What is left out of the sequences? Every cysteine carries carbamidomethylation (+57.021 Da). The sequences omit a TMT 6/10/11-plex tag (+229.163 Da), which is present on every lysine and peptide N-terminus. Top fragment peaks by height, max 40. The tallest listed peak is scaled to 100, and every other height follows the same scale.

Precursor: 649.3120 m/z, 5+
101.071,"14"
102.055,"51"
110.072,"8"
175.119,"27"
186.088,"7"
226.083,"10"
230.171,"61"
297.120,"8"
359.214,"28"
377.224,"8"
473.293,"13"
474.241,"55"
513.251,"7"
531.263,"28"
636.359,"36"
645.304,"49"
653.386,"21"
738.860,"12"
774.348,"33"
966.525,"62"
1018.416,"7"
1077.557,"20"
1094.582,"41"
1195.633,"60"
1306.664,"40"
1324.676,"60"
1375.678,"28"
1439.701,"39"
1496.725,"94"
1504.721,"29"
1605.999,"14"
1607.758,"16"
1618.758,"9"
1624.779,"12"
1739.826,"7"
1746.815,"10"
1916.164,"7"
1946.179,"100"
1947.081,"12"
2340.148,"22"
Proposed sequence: EDGNEEDKENQGDETQGQQPPQRR (firm, 99%)
Chemical formula: C124[13C]8H210N40[15N]2O53; Monoisotopic mass: 3241.5237 Da; Bond coverage: 18 of 23; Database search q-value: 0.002; Protein's organism: Homo sapiens; Neutral mass: 3241.524 Da; Residues the ladder does not order: G17-Q19, P20-R23
Peaks accounted for: 175.119 [y1] | 653.386 [y5] | 966.525 [y8] | 1094.582 [y9] | 1195.633 [y10] | 1324.676 [y11] | 1439.701 [y12] | 1496.725 [y13] | 1624.779 [y14] | 2340.148 [y18] | 359.214 [b1] | 474.241 [b2] | 531.263 [b3] | 645.304 [b4] | 774.348 [b5] | 1018.416 [b7] | 1375.678 [b8] | 1504.721 [b9] | 1618.758 [b10] | 1746.815 [b11] | 636.359 [y5-NH3] | 1077.557 [y9-NH3] | 1306.664 [y11-H2O] | 1607.758 [y14-NH3] | 513.251 [b3-H2O] | 186.088 [internal QG] | 473.293 [internal DK] | 101.071 [imm(Q)] | 102.055 [imm(E)] | 230.171 [whole tag]

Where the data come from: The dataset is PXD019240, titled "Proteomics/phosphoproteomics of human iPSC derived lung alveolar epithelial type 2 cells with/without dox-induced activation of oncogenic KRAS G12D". Taxonomy: Homo sapiens. Sample details: strain: iPSC line with NKX2-1 GFP and SFTPC tdTomato reporters; material: iPSC-derived alveolar epithelial type 2 cells; genotype: doxycycline-inducible KRAS G12D in AAVS1; extract: whole proteome; tmt mix: doxycycline vs vehicle. Enzyme: trypsin. MS used: Q Exactive HF-X. Peaks come from MaxQuant's processed lists, in which most multiply charged fragments are given as 1+.